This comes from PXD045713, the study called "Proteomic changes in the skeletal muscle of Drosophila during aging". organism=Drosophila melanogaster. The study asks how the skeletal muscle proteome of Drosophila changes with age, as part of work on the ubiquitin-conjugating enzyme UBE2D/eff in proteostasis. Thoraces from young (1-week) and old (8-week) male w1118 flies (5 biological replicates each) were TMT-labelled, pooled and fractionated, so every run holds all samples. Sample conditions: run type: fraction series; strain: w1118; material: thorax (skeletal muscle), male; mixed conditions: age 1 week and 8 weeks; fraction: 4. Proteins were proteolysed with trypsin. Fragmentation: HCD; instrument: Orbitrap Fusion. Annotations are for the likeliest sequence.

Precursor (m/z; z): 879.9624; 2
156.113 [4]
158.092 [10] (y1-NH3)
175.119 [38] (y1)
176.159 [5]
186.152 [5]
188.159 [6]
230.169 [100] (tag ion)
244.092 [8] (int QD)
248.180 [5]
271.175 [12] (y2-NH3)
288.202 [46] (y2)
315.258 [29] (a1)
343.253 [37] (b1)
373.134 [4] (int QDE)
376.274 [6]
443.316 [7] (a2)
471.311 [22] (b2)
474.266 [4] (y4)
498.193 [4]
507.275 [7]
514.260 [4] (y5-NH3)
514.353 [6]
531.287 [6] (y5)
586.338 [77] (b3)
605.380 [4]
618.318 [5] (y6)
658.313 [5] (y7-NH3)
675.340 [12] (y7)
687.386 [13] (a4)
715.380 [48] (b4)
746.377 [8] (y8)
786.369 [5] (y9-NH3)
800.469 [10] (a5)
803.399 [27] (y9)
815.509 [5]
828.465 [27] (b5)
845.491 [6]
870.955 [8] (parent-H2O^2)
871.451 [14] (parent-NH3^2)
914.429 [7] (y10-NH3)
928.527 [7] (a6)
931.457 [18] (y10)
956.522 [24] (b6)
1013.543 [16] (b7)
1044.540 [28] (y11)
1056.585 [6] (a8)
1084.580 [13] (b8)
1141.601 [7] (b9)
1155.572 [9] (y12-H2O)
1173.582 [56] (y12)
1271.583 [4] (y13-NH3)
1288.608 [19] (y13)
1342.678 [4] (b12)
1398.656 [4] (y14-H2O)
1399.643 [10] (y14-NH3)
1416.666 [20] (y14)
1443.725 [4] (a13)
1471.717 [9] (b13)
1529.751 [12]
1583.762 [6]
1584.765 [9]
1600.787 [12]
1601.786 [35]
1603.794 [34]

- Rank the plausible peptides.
  * (+229.16)-LQDELQGAGSGGELR, 99%

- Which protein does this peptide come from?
  Voltage-dependent calcium channel type D subunit alpha-1 (Ca-alpha1D, Q24270), residues 2232 to 2246.

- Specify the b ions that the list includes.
  b1, b2, b3, b4, b5, b6, b7, b8, b9, b12 and b13.

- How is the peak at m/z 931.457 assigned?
  The signal at m/z 931.457 is annotated y10: the last 10 residues (QGAGSGGELR), charge 1+.